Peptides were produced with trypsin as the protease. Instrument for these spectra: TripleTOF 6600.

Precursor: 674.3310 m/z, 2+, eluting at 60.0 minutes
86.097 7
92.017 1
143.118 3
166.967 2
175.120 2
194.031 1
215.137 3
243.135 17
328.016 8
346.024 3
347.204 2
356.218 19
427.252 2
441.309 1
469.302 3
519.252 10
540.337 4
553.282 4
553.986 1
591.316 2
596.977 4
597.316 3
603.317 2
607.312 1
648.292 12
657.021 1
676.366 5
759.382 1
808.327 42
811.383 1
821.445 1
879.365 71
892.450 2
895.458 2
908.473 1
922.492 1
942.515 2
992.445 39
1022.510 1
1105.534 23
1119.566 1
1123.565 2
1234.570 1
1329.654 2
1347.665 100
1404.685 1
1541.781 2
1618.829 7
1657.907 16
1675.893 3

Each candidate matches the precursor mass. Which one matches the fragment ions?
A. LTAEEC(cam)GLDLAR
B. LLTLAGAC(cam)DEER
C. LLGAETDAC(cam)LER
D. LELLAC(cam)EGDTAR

D, that is, LELLAC(cam)EGDTAR.

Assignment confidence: very high
Peak annotations:
86.10,imm L/I
175.12,y1+
215.14,a2+
243.14,b2+
347.20,y3+
356.22,b3+
427.25,int ELLA
441.31,a4+
469.30,b4+
519.25,y5+
540.34,b5+
648.29,y6+
808.33,y7+
879.37,y8+
992.45,y9+
1105.53,y10+
1234.57,y11+
1347.67,precursor+